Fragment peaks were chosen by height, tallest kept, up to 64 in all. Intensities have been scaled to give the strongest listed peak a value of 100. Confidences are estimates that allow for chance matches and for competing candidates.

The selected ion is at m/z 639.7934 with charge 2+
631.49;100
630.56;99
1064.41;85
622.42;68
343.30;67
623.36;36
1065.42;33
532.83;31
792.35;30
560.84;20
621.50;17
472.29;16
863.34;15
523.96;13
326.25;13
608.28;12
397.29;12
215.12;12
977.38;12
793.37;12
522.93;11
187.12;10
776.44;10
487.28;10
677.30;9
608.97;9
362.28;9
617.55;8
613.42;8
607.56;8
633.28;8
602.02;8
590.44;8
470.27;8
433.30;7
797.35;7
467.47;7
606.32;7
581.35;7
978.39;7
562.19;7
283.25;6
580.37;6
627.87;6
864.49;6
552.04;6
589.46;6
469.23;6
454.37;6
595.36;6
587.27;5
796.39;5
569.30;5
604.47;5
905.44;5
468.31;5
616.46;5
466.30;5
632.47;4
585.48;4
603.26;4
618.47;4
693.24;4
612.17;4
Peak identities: 362.28: y3 +TNK, 433.30: y4 +A, 562.19: y5 +E, 677.30: y6 +D, 792.35: y7 +D, 863.34: y8 +A, 977.38: y9 +N, 1064.41: y10 +S, 532.83: y10²⁺, 589.46: y11²⁺ +L, 215.12: b2 +TL, 487.28: b5 +SNA, 469.23: b5-H2O, 470.27: b5-NH3, 187.12: a2, 630.56: p-H2O²⁺, 793.37: y7 iso1, 864.49: y8 iso1, 978.39: y9 iso1, 1065.42: y10 iso1
Proposed sequence: TLSNADDEATNK [firm, 99%]
Chemical formula: C50H83N15O24
Calculated monoisotopic mass: 1277.5735 Da
Precursor error: -1.0 ppm
Intensity explained: 41%
Cleavages seen: 9 of 11
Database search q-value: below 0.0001
Species: Magallana gigas
Observed mass: 1277.572 Da

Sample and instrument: The sample is from Magallana gigas. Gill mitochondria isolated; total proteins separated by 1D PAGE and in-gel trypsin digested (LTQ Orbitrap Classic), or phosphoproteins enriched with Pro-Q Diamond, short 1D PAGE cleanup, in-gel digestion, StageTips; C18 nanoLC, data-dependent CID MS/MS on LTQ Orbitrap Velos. Sample details: material: gill mitochondria; extract: phosphoprotein-enriched mitochondrial proteins. For digestion, trypsin was used. Low-resolution MS/MS; allow 0.5 m/z on fragment masses.